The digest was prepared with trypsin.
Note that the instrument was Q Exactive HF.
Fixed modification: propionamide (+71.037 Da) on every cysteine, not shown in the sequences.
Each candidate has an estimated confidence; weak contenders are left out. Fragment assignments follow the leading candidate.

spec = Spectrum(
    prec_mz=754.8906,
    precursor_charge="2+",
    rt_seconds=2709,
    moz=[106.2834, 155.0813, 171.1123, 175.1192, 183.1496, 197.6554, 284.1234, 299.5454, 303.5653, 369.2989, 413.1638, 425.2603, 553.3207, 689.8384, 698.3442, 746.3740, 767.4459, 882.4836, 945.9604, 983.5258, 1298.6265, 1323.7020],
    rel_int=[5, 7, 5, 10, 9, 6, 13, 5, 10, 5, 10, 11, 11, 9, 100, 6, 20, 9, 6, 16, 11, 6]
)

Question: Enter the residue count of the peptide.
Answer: Peptide length = 13 residues.

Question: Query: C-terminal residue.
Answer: Arginine, i.e. R.

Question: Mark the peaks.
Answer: 175.1192 y1, 425.2603 y3, 553.3207 y4, 767.4459 y6, 882.4836 y7, 983.5258 y8, 1298.6265 y11, 698.3442 y12(2+), 689.8384 y12-17(2+), 183.1496 a2, 746.3740 prec-17(2+), 155.0813 internal-PG, 284.1234 internal-PGE, 413.1638 internal-PGEE

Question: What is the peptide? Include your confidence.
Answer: IPGEETDTIQHLR, very strong, 99%

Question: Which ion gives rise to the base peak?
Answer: The peak at m/z 698.3442 is assigned to y12(2+), which represents the last 12 residues (PGEETDTIQHLR), charge 2+.